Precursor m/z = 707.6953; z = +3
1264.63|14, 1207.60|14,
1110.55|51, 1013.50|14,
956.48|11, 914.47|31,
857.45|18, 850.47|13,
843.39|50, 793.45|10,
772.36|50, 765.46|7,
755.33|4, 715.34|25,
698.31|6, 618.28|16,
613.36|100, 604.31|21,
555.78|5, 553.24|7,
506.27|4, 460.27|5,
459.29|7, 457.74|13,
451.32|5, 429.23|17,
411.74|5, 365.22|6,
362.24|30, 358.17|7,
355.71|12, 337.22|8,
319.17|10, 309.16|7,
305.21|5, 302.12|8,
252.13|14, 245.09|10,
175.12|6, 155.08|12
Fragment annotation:
155.08,int. PG
175.12,y1
245.09,int. PM(ox)
252.13,int. PPG
302.12,int. GPM(ox)
305.21,tag ion
309.16,int. GPPG
319.17,y3
358.17,y7++
362.24,b1
365.22,int. PPGL
459.29,b2
553.24,int. PPGPM(ox)G
555.78,y12++
604.31,y13++
613.36,b4
618.28,y6
698.31,y7-NH3
715.34,y7
755.33,y8-NH3
772.36,y8
793.45,b6-CH4SO
843.39,y9
850.47,b7-CH4SO
857.45,b6
914.47,b7
956.48,y10
1013.50,y11
1110.55,y12
1207.60,y13
1264.63,y14
Sequence: (tmtpro)-GPPGPM(ox)GPPGLAGPP(ox)GESGR (0.65) / (tmtpro)-GPPGP(ox)MGPPGLAGPP(ox)GESGR (0.05)
Too few site-determining ions to place the modification firmly.

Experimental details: Taxon: Homo sapiens. Protease used: trypsin. Spectra were recorded on Orbitrap Exploris 480 using HCD fragmentation.